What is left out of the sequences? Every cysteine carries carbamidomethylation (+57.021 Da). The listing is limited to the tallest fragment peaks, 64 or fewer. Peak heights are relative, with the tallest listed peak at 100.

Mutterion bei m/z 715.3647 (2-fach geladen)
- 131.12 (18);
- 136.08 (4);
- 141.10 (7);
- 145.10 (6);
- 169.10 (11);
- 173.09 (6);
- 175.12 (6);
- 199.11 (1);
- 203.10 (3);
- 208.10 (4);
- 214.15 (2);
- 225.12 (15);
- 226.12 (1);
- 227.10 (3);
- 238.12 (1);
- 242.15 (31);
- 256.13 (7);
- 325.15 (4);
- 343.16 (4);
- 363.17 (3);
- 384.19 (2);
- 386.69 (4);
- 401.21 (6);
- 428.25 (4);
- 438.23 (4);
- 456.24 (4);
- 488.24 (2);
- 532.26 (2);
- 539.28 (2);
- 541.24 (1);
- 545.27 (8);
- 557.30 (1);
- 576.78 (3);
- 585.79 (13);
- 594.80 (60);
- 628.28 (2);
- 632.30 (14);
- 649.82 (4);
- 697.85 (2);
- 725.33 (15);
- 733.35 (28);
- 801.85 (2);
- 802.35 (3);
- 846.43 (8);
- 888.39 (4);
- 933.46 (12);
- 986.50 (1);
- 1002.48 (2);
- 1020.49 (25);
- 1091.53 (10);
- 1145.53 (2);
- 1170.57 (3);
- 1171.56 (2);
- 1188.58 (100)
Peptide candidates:
* LQPASSLTSGSPER (very strong, 99%)
PTMs: none
Error: -4.2 ppm
Explained intensity: 79%
Backbone bonds with an ion: 11 of 13
Observed mass: 1428.715 Da
Residues whose order the peaks leave open: L1-Q2, P12-E13
Interpreted peaks:
141.10,internal-PA-CO
169.10,internal-PA
175.12,y1
199.11,internal-PE-CO
214.15,a2
225.12,b2-NH3
227.10,internal-PE
238.12,internal-PAS-H2O
242.15,b2
256.13,internal-PAS
343.16,internal-PASS
384.19,y3-NH3
401.21,y3
456.24,internal-PASSL
488.24,y4
545.27,y5
557.30,internal-PASSLT
585.79,y12-H2O(2+)
594.80,y12(2+)
632.30,y6
649.82,y13-H2O(2+)
733.35,y7
846.43,y8
933.46,y9
1002.48,y10-H2O
1020.49,y10
1091.53,y11
1170.57,y12-H2O
1171.56,y12-NH3
1188.58,y12

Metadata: This one is from Homo sapiens. Fragmentation method: HCD.